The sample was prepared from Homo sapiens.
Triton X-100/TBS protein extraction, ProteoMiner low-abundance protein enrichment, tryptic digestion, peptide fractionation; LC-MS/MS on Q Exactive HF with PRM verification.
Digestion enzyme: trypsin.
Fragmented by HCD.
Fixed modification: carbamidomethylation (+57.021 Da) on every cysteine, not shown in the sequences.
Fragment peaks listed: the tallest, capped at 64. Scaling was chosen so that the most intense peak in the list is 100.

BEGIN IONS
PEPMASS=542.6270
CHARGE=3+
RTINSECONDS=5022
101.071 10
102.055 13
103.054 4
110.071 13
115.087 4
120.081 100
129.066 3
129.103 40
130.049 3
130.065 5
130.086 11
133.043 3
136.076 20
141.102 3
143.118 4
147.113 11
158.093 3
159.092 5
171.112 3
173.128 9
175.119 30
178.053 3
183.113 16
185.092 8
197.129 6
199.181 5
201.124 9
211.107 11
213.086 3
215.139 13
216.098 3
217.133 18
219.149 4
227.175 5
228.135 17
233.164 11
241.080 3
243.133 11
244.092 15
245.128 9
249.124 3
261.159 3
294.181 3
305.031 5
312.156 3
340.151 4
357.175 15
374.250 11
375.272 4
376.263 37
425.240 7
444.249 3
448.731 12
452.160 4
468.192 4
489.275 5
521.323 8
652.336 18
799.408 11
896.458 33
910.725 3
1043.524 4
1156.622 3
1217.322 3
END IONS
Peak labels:
y_1 +R: 175.119
y_3 +AK: 374.250
y_4 +D: 489.275
y_5 +Y: 652.336
y_6 +F: 799.408
y_7 +P: 896.458
y_7 2+: 448.731
y_8 +F: 1043.524
y_9 +L: 1156.622
b_2 +LN: 228.135
b_3 +E: 357.175
y_1-NH3: 158.093
b_2-NH3: 211.107
b_3-NH3: 340.151
internal IL-CO: 199.181
internal EI-CO: 215.139
internal NE-CO: 216.098
internal FP-CO: 217.133
internal IL: 227.175
internal LF-CO: 233.164
internal EI: 243.133
internal NE: 244.092
internal FP: 245.128
internal LF: 261.159
imm(E): 102.055
imm(F): 120.081
imm(Y): 136.076
Call: LNEILFPFYDAKR
Posterior probability: 99%
PTMs: none
Elemental formula: C78H116N18O20
Calculated monoisotopic mass: 1624.8613 Da
Precursor mass error: -1.3 ppm
Intensity explained: 60%
Backbone bonds with an ion: 10 of 12
Source protein: 1-phosphatidylinositol 4,5-bisphosphate phosphodiesterase beta-4 (PLCB4, Q15147)
Protein's organism: Homo sapiens
Neutral mass: 1624.859 Da
Residues whose order the peaks leave open: L1-N2, A11-K12